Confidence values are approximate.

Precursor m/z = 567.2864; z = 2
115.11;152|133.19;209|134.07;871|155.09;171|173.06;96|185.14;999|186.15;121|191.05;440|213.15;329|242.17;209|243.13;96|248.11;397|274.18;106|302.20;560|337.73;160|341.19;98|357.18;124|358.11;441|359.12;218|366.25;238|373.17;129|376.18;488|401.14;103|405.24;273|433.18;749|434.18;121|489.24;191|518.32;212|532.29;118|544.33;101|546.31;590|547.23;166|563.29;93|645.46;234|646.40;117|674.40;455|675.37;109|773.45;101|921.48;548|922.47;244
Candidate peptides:
* VIPGFMIQGGD (near certain)
Modifications: none
Molecular formula: C51H80N12O15S
Explained intensity: 48%
Observed mass: 1132.558 Da
Residues the ladder does not order: V1-I2, P3-M6
Identified fragments: y1 = 134.07, y2-H2O = 173.06, a2 = 185.14, y2 = 191.05, b2 = 213.15, y3 = 248.11, y4-H2O = 358.11, y4 = 376.18, y5 = 489.24, b6 = 645.46, b6 M+1 = 646.40, y9 = 921.48, y9 M+1 = 922.47

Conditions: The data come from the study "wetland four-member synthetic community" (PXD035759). Conditions of this sample: organism: Ruminiclostridium cellulolyticum + Desulfovibrio vulgaris + Methanospirillum hungatei + Methanosaeta concilii; strain: H10 + Hildenborough + JF-1 + GP6; material: cells (quad-culture cell pellet); medium: modified VM medium with 10 g/L cellulose. The proteins were cleaved with trypsin. Instrument used: LTQ Orbitrap Elite. Fragmentation used: HCD. Fragments were measured at unit resolution, so match them within 0.5 m/z.